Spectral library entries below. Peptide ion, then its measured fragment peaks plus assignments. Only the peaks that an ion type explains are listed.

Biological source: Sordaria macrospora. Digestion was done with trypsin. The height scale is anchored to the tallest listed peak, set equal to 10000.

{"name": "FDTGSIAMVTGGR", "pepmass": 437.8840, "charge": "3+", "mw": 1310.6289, "peakList": [[390.209,10000,"y4"],[489.278,6855,"y5"],[620.318,3643,"y6"],[289.161,3320,"y3"],[120.081,2423,"imm. F"],[691.354,1737,"y7"],[674.315,1278,"b7-H2O"],[692.328,1044,"b7"],[203.121,963,"int(MV-CO)"],[175.119,958,"y1"],[490.193,854,"b5-H2O"],[272.134,756,"y3-NH3"],[373.182,746,"y4-NH3"],[603.280,716,"b6-H2O"],[263.103,715,"b2"],[158.091,710,"y1-NH3"],[201.124,657,"int(SI)"],[508.203,611,"b5"],[235.108,569,"a2"],[175.090,508,"int(AM-CO)"],[159.077,508,"int(TG)"],[228.097,504,"int(TGS-H2O)"],[346.184,453,"y7++"],[246.107,442,"int(TGS)"],[173.128,439,"int(SI-CO)"],[471.269,433,"y5-H2O"],[215.114,412,"y2-NH3"],[203.087,353,"int(AM)"],[364.152,327,"b3"],[231.116,326,"int(MV)"],[195.608,302,"y4++"],[602.305,289,"y6-H2O"],[673.345,280,"y7-H2O"],[112.087,263,"imm. R-NH3"],[472.252,250,"y5-NH3"],[372.198,238,"y4-H2O"],[183.113,234,"int(SI-H2O)"],[232.141,227,"y2"],[805.351,226,"b8-H2O"]]}
Chance of being right: 0.99